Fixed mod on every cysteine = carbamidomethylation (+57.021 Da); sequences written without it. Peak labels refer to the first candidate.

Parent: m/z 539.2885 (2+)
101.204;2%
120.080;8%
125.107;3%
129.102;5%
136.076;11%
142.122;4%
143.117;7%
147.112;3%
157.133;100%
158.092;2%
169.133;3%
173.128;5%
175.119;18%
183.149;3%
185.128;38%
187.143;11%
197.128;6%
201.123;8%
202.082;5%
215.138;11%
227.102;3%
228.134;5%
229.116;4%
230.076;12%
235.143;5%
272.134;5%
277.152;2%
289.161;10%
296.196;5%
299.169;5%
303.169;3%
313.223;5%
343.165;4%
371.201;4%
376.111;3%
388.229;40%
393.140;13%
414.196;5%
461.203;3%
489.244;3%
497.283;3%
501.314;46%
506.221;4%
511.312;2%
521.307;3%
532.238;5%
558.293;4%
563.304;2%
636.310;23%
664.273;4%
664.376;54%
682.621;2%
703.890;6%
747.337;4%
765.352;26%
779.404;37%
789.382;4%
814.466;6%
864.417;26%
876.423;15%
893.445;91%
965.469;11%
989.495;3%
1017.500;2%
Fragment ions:
175.119,y1 +R
289.161,y2 +N
388.229,y3 +V
501.314,y4 +I
664.376,y5 +Y
779.404,y6 +D
893.445,y7 +N
185.128,b2 +AL
299.169,b3 +N
414.196,b4 +D
158.092,y1-NH3
272.134,y2-NH3
371.201,y3-NH3
876.423,y7-NH3
989.495,y8-NH3
157.133,a2
202.082,ND-CO internal
228.134,LN internal
230.076,ND internal
277.152,YI internal
393.140,NDY internal
506.221,LNDY internal
136.076,immonium Y
ID: ALNDYIVNR, 0.99
Mods: none | Formula: C47H76N14O15 | Calculated monoisotopic mass: 1076.5615 Da | Backbone bonds with an ion: 7 of 8 | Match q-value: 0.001 | From protein: Ferredoxin--nitrite reductase, chloroplastic (Mp_3g24720, A0AAF6B4F9) | Protein positions: 265-273 | Taxon: Marchantia polymorpha | Measured neutral mass: 1076.562 Da | Cleavage: one end was not made by the enzyme

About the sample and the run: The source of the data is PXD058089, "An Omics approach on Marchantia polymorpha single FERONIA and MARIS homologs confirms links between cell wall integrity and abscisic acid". The sample derives from Marchantia polymorpha. The sample: run type: fraction series; material: thallus with rhizoids; pooled conditions: Tak-1, Tak-2, Mpfer-1, Mpmri-1; extract: strong cation exchange fractionation; fraction: SCX fraction 7. Protein cleavage by trypsin. Spectra from Q Exactive Plus, fragmentation method HCD.